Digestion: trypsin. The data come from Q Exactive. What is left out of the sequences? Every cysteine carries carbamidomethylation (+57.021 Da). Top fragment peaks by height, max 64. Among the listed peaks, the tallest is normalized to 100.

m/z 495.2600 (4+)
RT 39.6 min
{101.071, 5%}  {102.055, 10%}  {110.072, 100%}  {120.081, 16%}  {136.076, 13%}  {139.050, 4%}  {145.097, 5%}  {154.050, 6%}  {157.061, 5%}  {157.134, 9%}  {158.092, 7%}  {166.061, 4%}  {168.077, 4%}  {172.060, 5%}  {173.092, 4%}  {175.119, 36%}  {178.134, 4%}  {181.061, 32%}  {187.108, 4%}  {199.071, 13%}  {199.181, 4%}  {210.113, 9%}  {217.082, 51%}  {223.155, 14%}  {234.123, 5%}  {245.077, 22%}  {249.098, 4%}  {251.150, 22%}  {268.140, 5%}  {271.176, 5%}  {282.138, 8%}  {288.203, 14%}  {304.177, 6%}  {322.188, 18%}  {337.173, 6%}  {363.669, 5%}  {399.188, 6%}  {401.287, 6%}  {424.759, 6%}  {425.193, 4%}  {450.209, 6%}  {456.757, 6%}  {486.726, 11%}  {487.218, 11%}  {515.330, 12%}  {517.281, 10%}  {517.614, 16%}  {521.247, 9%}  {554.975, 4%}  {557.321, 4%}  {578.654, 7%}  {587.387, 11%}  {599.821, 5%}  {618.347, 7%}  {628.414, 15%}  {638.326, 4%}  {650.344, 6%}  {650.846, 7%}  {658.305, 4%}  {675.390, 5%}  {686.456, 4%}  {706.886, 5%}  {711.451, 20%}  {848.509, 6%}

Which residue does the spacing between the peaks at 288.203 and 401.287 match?
Difference 113.084, in line with leucine or isoleucine (L/I) (residue mass 113.084).

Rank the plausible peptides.
DEALHLTGTQHM(ox)LNLLR [confident]

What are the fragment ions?
101.071 -> immonium Q; 102.055 -> immonium E; 110.072 -> immonium H; 158.092 -> y1-NH3; 175.119 -> y1; 217.082 -> a2; 223.155 -> internal-LH-CO; 245.077 -> b2; 251.150 -> internal-LH; 271.176 -> y2-NH3; 288.203 -> y2; 322.188 -> internal-ALH; 401.287 -> y3; 424.759 -> y7-CH4SO^2+; 456.757 -> y7^2+; 515.330 -> y4; 517.281 -> y13^3+; 517.614 -> y13^3+ isotope; 554.975 -> y14^3+; 578.654 -> y15^3+; 599.821 -> y10^2+; 618.347 -> y11-CH4SO^2+; 628.414 -> y5; 650.344 -> y11^2+; 650.846 -> y11^2+ isotope; 706.886 -> y12^2+; 711.451 -> y6-CH4SO; 848.509 -> y7-CH4SO

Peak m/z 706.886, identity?
The ion observed at m/z 706.886 is y12^2+. It represents the last 12 residues (LTGTQHMLNLLR), charge 2+.

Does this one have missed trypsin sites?
None present.

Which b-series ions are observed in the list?
b2.